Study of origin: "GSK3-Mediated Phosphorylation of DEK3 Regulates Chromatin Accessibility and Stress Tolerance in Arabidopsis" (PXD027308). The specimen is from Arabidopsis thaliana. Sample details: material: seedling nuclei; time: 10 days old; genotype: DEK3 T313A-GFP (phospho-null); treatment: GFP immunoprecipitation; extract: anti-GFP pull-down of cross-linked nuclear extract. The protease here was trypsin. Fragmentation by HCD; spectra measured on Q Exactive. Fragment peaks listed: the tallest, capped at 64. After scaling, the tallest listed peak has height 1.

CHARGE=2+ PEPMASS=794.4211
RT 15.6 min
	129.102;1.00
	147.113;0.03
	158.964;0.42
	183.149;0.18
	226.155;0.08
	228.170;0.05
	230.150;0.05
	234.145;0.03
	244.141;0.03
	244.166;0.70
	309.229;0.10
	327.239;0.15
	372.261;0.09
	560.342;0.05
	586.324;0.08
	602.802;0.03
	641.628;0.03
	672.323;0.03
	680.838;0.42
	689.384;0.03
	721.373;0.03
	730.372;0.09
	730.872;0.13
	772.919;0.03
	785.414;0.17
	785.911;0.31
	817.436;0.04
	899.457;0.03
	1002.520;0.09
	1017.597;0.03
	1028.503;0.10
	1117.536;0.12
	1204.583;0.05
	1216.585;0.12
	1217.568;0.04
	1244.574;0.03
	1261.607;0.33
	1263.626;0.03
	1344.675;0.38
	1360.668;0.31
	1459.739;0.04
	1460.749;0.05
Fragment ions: 129.102 = y1-H2O | 147.113 = y1 | 226.155 = y2-H2O | 228.170 = b2 | 230.150 = TK internal | 244.166 = y2 | 309.229 = b3-H2O | 327.239 = b3 | 372.261 = y3 | 560.342 = y5 | 586.324 = b6 | 672.323 = y13-NH3(2+) | 680.838 = y13(2+) | 689.384 = y6 | 721.373 = b14(2+) | 730.372 = y14(2+) | 730.872 = y14(2+) iso1 | 785.414 = precursor-H2O(2+) | 785.911 = precursor-NH3(2+) | 817.436 = y7 | 899.457 = b9 | 1002.520 = y9 | 1028.503 = b10 | 1204.583 = y11 | 1216.585 = b12 | 1244.574 = y12-NH3 | 1261.607 = y12 | 1344.675 = b13 | 1360.668 = y13 | 1459.739 = y14 | 1460.749 = y14 iso1
Leading candidate: KVVGSDNAQESTKPK (99%)
Mods: none | Elemental formula: C66H114N20O25 | Monoisotopic mass: 1586.8264 Da | Precursor error: +0.8 ppm | Backbone bonds with an ion: 11 of 14 | Observed mass: 1586.828 Da | Residues the ladder does not order: S5-D6, N7-A8, S11-T12